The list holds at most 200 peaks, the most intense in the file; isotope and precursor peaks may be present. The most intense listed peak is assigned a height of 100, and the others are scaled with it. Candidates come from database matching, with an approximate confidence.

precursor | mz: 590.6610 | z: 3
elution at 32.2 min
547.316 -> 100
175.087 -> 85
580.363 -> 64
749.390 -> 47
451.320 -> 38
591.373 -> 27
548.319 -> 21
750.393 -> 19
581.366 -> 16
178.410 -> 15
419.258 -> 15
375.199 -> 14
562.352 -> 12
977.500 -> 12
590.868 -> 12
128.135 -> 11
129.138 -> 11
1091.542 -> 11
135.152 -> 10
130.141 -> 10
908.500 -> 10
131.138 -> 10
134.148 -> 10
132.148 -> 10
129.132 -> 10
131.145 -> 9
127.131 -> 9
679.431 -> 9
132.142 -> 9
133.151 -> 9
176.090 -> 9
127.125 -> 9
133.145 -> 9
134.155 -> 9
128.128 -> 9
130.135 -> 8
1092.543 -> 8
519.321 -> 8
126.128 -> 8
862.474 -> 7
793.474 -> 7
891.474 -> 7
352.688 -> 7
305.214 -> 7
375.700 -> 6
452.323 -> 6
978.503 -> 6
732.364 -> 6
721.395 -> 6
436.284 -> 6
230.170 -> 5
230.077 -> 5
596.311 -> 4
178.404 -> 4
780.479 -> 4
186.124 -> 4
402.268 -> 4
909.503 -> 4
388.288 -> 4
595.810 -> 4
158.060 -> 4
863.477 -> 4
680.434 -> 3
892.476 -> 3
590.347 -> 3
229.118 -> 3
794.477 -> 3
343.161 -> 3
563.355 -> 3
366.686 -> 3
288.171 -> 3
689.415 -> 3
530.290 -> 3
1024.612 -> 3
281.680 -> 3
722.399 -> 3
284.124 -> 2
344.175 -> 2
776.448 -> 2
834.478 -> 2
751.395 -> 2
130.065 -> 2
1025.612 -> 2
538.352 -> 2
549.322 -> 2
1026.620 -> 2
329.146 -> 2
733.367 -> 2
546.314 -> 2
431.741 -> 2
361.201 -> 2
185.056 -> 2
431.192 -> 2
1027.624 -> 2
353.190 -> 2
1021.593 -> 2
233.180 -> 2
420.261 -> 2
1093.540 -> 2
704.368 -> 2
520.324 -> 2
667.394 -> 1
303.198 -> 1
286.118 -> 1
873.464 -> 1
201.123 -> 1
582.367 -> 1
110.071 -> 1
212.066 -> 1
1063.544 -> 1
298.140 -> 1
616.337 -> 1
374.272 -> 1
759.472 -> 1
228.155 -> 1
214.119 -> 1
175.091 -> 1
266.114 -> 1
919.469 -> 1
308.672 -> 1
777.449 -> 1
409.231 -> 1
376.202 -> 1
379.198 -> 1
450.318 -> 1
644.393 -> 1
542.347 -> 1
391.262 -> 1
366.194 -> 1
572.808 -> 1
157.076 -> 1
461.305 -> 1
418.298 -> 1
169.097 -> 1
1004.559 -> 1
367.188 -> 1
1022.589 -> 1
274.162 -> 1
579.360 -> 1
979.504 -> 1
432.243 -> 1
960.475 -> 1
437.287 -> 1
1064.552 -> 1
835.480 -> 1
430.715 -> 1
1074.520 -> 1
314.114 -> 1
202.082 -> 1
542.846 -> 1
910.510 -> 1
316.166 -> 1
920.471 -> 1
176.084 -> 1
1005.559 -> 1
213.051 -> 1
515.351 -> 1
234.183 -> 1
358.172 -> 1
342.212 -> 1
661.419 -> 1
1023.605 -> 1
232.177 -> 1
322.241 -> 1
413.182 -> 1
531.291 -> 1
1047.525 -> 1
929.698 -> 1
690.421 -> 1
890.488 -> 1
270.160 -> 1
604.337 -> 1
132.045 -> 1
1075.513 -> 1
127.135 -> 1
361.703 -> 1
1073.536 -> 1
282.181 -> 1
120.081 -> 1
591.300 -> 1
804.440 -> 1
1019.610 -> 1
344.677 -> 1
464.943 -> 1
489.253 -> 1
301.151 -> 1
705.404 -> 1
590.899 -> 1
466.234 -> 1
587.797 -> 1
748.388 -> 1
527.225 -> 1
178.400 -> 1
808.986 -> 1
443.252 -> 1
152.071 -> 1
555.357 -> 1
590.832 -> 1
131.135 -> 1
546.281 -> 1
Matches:
* (tmtpro)-NQW(ox)IDNVEK(tmtpro) (90%)
Modifications: a TMTpro tag on the N-terminus, oxidation on W3 and a TMTpro tag on K9; Theoretical neutral mass: 1768.9605 Da; Mass error: +0.4 ppm; Share of listed intensity explained: 69%; Source protein: Vinculin (VCL, P18206); Residues: 700-708; Taxon: Homo sapiens; Order taken from the database: none
Fragment matches: {"126.128": "tag reporter", "127.125": "tag reporter", "127.131": "tag reporter", "127.135": "tag reporter", "128.128": "tag reporter", "128.135": "tag reporter", "129.132": "tag reporter", "129.138": "tag reporter", "130.135": "tag reporter", "130.141": "tag reporter", "131.135": "tag reporter", "131.138": "tag reporter", "131.145": "tag reporter", "132.142": "tag reporter", "132.148": "tag reporter", "133.145": "tag reporter", "133.151": "tag reporter", "134.148": "tag reporter", "134.155": "tag reporter", "135.152": "tag reporter", "186.124": "NV-CO internal", "201.123": "ID-CO internal", "202.082": "DN-CO internal", "214.119": "NV internal", "229.118": "ID internal", "230.077": "DN internal", "281.680": "y2-H2O++", "282.181": "y2-H2O++ isotope", "288.171": "W(ox)I-CO internal", "305.214": "tag ion", "316.166": "W(ox)I internal", "329.146": "DNV internal", "343.161": "IDN internal", "391.262": "a1+", "419.258": "b1+", "420.261": "b1+ isotope", "431.192": "W(ox)ID internal", "451.320": "y1+", "452.323": "y1+ isotope", "519.321": "a2+", "520.324": "a2+ isotope", "530.290": "b2-NH3+", "531.291": "b2-NH3+ isotope", "547.316": "b2+", "548.319": "b2+ isotope", "549.322": "b2+ 2nd isotope", "562.352": "y2-H2O+", "563.355": "y2-H2O+ isotope", "580.363": "y2+", "581.366": "y2+ isotope", "582.367": "y2+ 2nd isotope", "661.419": "y3-H2O+", "679.431": "y3+", "680.434": "y3+ isotope", "721.395": "a3+", "722.399": "a3+ isotope", "732.364": "b3-NH3+", "733.367": "b3-NH3+ isotope", "749.390": "b3+", "750.393": "b3+ isotope", "751.395": "b3+ 2nd isotope", "776.448": "y4-NH3+", "777.449": "y4-NH3+ isotope", "793.474": "y4+", "794.477": "y4+ isotope", "834.478": "a4+", "835.480": "a4+ isotope", "862.474": "b4+", "863.477": "b4+ isotope", "890.488": "y5-H2O+", "891.474": "y5-NH3+", "892.476": "y5-NH3+ isotope", "908.500": "y5+", "909.503": "y5+ isotope", "910.510": "y5+ 2nd isotope", "960.475": "b5-NH3+", "977.500": "b5+", "978.503": "b5+ isotope", "979.504": "b5+ 2nd isotope", "1004.559": "y6-NH3+", "1005.559": "y6-NH3+ isotope", "1021.593": "y6+", "1022.589": "y6+ isotope", "1063.544": "a6+", "1064.552": "a6+ isotope", "1073.536": "b6-H2O+", "1074.520": "b6-NH3+", "1091.542": "b6+", "1092.543": "b6+ isotope", "1093.540": "b6+ 2nd isotope"}

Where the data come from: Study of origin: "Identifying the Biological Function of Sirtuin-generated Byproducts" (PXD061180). Species of origin: Homo sapiens. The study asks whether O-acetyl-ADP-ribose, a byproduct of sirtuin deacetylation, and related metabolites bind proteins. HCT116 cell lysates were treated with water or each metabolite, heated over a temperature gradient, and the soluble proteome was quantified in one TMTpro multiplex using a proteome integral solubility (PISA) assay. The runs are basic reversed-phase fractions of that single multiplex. Experimental condition: strain: HCT116; material: cell lysate; extract: soluble fraction after 48-58 °C heat gradient; multiplexed treatments: water control, O-acetyl-ADP-ribose, ADP-ribose, nicotinamide, NAD, AMP (1 mM each). enzyme=trypsin. How were the spectra acquired? On Orbitrap Fusion Lumos, using HCD.